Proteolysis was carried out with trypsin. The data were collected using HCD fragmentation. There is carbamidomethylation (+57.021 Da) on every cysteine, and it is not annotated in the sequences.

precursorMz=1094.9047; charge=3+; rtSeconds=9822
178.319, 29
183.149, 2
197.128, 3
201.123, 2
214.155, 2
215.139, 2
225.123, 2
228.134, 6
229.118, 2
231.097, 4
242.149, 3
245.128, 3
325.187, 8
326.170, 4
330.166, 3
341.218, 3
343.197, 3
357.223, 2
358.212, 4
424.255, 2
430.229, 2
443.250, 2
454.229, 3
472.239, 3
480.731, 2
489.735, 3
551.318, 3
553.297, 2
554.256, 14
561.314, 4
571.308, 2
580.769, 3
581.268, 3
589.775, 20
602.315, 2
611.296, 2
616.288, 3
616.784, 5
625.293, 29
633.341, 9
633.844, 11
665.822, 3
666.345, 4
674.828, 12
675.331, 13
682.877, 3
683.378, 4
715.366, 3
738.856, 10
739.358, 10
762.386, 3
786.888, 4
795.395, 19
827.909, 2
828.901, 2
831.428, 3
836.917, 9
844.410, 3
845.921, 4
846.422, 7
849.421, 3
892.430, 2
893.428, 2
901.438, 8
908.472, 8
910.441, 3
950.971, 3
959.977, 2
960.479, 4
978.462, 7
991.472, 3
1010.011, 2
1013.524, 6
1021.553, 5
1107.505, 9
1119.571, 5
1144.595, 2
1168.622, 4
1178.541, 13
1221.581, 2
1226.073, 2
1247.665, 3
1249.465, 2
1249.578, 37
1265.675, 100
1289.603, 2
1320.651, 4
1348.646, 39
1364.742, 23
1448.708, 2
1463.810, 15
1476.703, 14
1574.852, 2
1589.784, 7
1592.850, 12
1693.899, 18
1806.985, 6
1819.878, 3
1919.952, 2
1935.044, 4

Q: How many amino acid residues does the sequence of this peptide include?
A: 29 amino acid residues.

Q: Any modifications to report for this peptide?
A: None.

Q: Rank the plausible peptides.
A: RVTGFSNSEEAAVQLTEVVPFLIEDEFKK
Est. probability: 99%

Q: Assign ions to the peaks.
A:
197.13 int(VP)
201.12 int(VT)
214.16 int(QL-CO)
215.14 int(LT)
228.13 int(VQ)
229.12 int(EV)
231.10 int(TE)
242.15 int(QL)
245.13 int(PF)
325.19 int(QLT-H2O)
330.17 int(TEV)
341.22 int(VQL)
343.20 int(QLT)
357.22 b3
358.21 int(PFL)
443.25 int(LTEV)
472.24 int(QLTE)
480.73 b9-H2O++
489.74 b9++
551.32 y4
554.26 b10++
561.31 b5
580.77 b11-H2O++
581.27 b11-H2O++ isotope
589.78 b11++
616.29 b12-H2O++
616.78 b12-NH3++
625.29 b12++
633.34 y10++
633.84 y10++ isotope
665.82 b13-H2O++
666.35 y5
674.83 b13++
675.33 b13++ isotope
682.88 y11++
683.38 y11++ isotope
715.37 int(PFLIED)
738.86 b14++
739.36 b14++ isotope
762.39 b7
786.89 b15-NH3++
836.92 b16-H2O++
845.92 b16++
846.42 b16++ isotope
849.42 b8
901.44 b17-H2O++
908.47 y7
910.44 b17++
950.97 b18-H2O++
959.98 b18++
960.48 b18++ isotope
978.46 b9
1021.55 y8
1107.51 b10
1144.60 y20-NH3++
1168.62 y9
1178.54 b11
1221.58 a12
1247.67 y10-H2O
1249.58 b12
1265.68 y10
1320.65 a13
1348.65 b13
1364.74 y11
1448.71 a14
1463.81 y12
1476.70 b14
1574.85 y13-H2O
1589.78 b15
1592.85 y13
1693.90 y14
1806.99 y15
1819.88 b17
1935.04 y16

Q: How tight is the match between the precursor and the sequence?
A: The calculated m/z is 1094.9013, so the error is +3.1 ppm.